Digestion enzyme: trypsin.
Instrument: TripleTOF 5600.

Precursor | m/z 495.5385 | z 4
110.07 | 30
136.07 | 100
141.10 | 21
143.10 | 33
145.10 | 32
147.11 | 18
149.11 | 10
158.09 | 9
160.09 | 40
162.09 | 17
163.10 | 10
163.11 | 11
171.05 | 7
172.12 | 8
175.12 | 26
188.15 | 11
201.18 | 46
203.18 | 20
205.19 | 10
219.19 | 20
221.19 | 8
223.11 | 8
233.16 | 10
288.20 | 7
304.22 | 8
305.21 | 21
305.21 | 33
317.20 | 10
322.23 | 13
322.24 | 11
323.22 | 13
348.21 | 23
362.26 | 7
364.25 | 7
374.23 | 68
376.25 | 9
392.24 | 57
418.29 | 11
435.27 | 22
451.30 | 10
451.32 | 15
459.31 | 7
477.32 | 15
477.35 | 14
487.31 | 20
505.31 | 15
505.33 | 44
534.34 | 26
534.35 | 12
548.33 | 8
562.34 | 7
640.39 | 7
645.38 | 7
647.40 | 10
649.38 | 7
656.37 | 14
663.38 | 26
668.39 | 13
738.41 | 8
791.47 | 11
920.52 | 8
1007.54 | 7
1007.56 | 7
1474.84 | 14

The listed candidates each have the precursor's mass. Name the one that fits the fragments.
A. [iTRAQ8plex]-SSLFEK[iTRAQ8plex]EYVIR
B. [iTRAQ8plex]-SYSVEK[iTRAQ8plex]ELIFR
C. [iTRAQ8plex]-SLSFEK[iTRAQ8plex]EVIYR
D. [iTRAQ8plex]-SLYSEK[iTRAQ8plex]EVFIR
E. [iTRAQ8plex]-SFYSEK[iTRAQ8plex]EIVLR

Best fit: D
Matching b and y ions: 3 for A, 3 for B, 4 for C, 10 for D and 3 for E.

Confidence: 99%
Peak assignments: 136.07 (immonium Y), 158.09 (y1-NH3), 175.12 (y1), 288.20 (y2), 364.25 (a1), 392.24 (b1), 435.27 (y3), 487.31 (b2-H2O), 505.33 (b2), 534.34 (y4), 640.39 (a3), 645.38 (y5-H2O), 649.38 (internal SEK[iTRAQ8plex]), 656.37 (y8^2), 663.38 (y5), 668.39 (b3), 1474.84 (y9)